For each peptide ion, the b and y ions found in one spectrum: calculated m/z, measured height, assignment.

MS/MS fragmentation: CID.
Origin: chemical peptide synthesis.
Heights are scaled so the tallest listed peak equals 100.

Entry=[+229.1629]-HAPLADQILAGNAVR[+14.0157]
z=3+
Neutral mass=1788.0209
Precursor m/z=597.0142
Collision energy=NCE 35
       m/z    rel_int Annotation
================================
   189.135          1        y_1
   288.203          2        y_2
   359.240          1        y_3
   360.224          1      b_5++
   414.259          1      y_8++
   417.737          4      b_6++
   438.266          2        b_2
   473.283          5        y_4
   481.766         38      b_7++
   530.305         33        y_5
   538.309        100      b_8++
   630.369         16     b_10++
   658.880          7     b_11++
   714.426         25        y_7
   715.901         17     b_12++
   719.440          1        b_5
   751.420          9     b_13++
   800.954          8     b_14++
   827.510          3        y_8
   834.467          2        b_6

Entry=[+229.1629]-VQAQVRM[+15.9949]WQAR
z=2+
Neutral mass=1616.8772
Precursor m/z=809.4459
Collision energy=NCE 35
       m/z    rel_int Annotation
================================
   329.239          4        b_1
   374.215          1        y_3
   457.297          5        b_2
   528.334          3        b_3
   529.803          2      b_7++
   545.782          2      y_8++
   560.294          6        y_4
   581.301          1      y_9++
   622.842          1      b_8++
   645.330          2     y_10++
   656.393          8        b_4
   686.872          6      b_9++
   707.329          4        y_5
   722.390         13     b_10++
   755.461        100        b_5
   863.430          2        y_6
   911.562         10        b_6
   962.499          2        y_7
  1058.598          2        b_7
  1090.557          1        y_8
  1161.595          1        y_9
  1244.677          2        b_8
  1289.653          2       y_10
  1372.736          2        b_9
  1443.773         14       b_10

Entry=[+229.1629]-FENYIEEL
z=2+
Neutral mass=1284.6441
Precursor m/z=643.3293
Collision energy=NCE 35
       m/z    rel_int Annotation
================================
   261.145         11        y_2
   390.187         15        y_3
   503.271          8        y_4
   506.281          2        b_2
   620.324         10        b_3
   780.377          2        y_6
   783.387         27        b_4
   896.472        100        b_5
  1025.514         68        b_6
  1154.557         18        b_7

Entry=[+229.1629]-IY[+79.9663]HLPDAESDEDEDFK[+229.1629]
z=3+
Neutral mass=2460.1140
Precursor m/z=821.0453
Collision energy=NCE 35
       m/z    rel_int Annotation
================================
   343.254          3        b_1
   362.175         12      b_3++
   376.276         33        y_1
   418.717         12      b_4++
   467.243          2      b_5++
   506.245          1      y_6++
   523.344         73        y_2
   524.757         54      b_6++
   560.276         35      b_7++
   586.284          6        b_2
   607.275          3      y_8++
   624.797         86      b_8++
   638.371         46        y_3
   668.313         17      b_9++
   671.796          2      y_9++
   707.315          6     y_10++
   723.343         44        b_3
   725.826        100     b_10++
   764.828          2     y_11++
   767.414         52        y_4
   790.348         74     b_11++
   813.354         22     y_12++
   836.427         81        b_4
   847.861         73     b_12++
   869.896         17     y_13++
   882.441         42        y_5
   912.382         56     b_13++
   933.480          1        b_5
   938.426          2     y_14++
   969.896         84     b_14++
  1011.483         36        y_6
  1043.430         36     b_15++
  1048.507         11        b_6
  1059.941          2     y_15++
  1119.544          6        b_7
  1126.510         26        y_7
  1213.542         39        y_8
  1248.586          7        b_8
  1342.585          7        y_9
  1413.622          9       y_10
  1450.645          2       b_10
  1528.649          2       y_11
  1625.702          3       y_12

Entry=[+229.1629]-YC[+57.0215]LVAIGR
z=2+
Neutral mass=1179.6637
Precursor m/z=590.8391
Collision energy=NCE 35
       m/z    rel_int Annotation
================================
   175.119          8        y_1
   232.140          6        y_2
   345.224          7        y_3
   393.234         24        b_1
   394.726          2      y_7++
   416.262         16        y_4
   515.330         17        y_5
   553.264         28        b_2
   628.414         19        y_6
   666.348         45        b_3
   765.417         65        b_4
   788.445         63        y_7
   836.454        100        b_5
   949.538         38        b_6
  1006.559         31        b_7

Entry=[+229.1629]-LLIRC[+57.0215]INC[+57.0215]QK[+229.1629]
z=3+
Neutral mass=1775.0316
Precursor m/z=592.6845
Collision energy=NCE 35
       m/z    rel_int Annotation
================================
   188.642          4      y_1++
   252.671          2      y_2++
   332.686          9      y_3++
   343.254         24        b_1
   363.265         23      b_4++
   376.276         56        y_1
   389.708         20      y_4++
   443.281         14      b_5++
   446.250          1      y_5++
   456.338         33        b_2
   499.823          9      b_6++
   504.334         35        y_2
   526.265          4      y_6++
   556.844         24      b_7++
   569.422         33        b_3
   604.315          9      y_7++
   636.860         14      b_8++
   660.858         34      y_8++
   664.365         43        y_3
   700.889         26      b_9++
   717.400        100      y_9++
   725.523          4        b_4
   778.408         48        y_4
   885.554          2        b_5
   891.492         11        y_5
   998.638          5        b_6
  1051.523          8        y_6
  1112.681          4        b_7
  1272.712          2        b_8
  1400.770          2        b_9

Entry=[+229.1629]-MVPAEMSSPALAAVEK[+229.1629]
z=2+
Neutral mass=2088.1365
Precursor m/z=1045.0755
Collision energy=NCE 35
       m/z    rel_int Annotation
================================
   361.211         28        b_1
   376.276          9        y_1
   460.279         52        b_2
   505.318         14        y_2
   557.332          2        b_3
   604.387         11        y_3
   628.369          6        b_4
   675.424         16        y_4
   746.461         18        y_5
   757.412         23        b_5
   815.440          2     y_14++
   859.545          9        y_6
   864.974          3     y_15++
   888.452         14        b_6
   930.582          4        y_7
   975.484         11        b_7
  1027.635         25        y_8
  1062.516         19        b_8
  1114.667         19        y_9
  1201.699         25       y_10
  1230.606          7       b_10
  1332.740         25       y_11
  1343.690         11       b_11
  1414.727         10       b_12
  1461.782          8       y_12
  1485.764          8       b_13
  1532.819          4       y_13
  1584.833          7       b_14
  1629.872        100       y_14
  1713.875          8       b_15
  1728.940          8       y_15

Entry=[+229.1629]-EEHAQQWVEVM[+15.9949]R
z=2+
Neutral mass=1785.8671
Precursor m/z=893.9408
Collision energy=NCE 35
       m/z    rel_int Annotation
================================
   488.255        100        b_2
   625.314         50        b_3
   683.833         50      b_9++
  1366.659         50        b_9

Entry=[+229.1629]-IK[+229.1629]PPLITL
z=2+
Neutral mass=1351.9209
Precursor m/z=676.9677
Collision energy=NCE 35
       m/z    rel_int Annotation
================================
   233.150          1        y_2
   343.254          5        b_1
   504.355         71      b_5++
   560.897        100      b_6++
   611.420         53      b_7++
   653.423         22        y_6
   700.512         24        b_2
  1007.702          5        b_5
  1010.681          8        y_7
  1120.786          6        b_6

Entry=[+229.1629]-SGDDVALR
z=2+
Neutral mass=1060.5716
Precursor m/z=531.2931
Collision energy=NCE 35
       m/z    rel_int Annotation
================================
   175.119         10        y_1
   288.203          2        y_2
   317.202          3        b_1
   359.240          4        y_3
   374.224          2        b_2
   458.309         96        y_4
   489.251         42        b_3
   573.336         34        y_5
   604.278        100        b_4
   688.362          1        y_6
   703.346         13        b_5
   745.384          5        y_7
   774.383         32        b_6
   887.467         19        b_7

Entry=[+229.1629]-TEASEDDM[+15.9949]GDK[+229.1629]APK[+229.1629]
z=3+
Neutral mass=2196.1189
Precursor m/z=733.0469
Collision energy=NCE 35
       m/z    rel_int Annotation
================================
   331.218          4        b_1
   376.276          4        y_1
   451.315        100      y_4++
   460.260         10        b_2
   473.328         23        y_2
   508.829          3      y_5++
   531.298          4        b_3
   537.340          6      y_6++
   544.366          7        y_3
   610.857         49      y_7++
   618.330          3        b_4
   668.371         30      y_8++
   725.884          3      y_9++
   747.372          9        b_5
   790.406          2     y_10++
   827.388          8     b_11++
   833.922          6     y_11++
   862.399         39        b_6
   869.440         11     y_12++
   901.624          4        y_4
   911.432          2     b_13++
   933.961          6     y_13++
   977.426         47        b_7
  1220.707          1        y_7
  1296.510         18       b_10